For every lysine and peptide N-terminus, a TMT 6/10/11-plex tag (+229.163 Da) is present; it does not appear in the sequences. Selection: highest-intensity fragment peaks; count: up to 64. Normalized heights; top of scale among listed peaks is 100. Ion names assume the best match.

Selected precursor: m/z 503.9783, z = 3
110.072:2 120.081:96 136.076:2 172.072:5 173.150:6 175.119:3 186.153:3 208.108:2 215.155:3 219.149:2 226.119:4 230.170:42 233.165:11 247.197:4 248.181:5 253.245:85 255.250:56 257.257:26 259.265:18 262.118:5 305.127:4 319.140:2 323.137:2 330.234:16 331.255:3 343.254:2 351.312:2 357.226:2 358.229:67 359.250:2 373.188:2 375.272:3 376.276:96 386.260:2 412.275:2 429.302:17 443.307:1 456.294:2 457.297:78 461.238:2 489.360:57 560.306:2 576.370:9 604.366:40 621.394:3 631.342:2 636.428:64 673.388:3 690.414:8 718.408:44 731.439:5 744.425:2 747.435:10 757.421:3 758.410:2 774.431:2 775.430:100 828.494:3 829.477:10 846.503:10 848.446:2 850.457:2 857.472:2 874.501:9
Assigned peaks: y_1 at 376.276, y_2 at 489.360, y_3 at 636.428, b_1 at 358.229, b_2 at 457.297, b_3 at 604.366, b_4 at 718.408, b_5 at 775.430, b_6 at 874.501, y_1-NH3 at 359.250, b_5-H2O at 757.421, b_5-NH3 at 758.410, b_6-NH3 at 857.472, a_1 at 330.234, a_2 at 429.302, a_3 at 576.370, a_4 at 690.414, a_5 at 747.435, a_6 at 846.503, int NG at 172.072, int FN at 262.118, int FNG at 319.140, imm(F) at 120.081, whole tag at 230.170
Proposed sequence: QVFNGVFLK (prob. 0.99)
Modified residues: only the fixed ones | Chemical formula: C67[13C]8H118N14[15N]2O16 | Monoisotopic mass: 1508.9121 Da | Explained intensity: 73% | Cleavages seen: 8 of 8 | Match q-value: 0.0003 | Observed mass: 1508.913 Da

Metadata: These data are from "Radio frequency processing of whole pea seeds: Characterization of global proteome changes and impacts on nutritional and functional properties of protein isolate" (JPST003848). Organism(s): Lathyrus oleraceus subsp. oleraceus. Conditions of this sample: material: seed protein isolate. Protein digestion was performed with trypsin. Spectra were acquired on Q Exactive.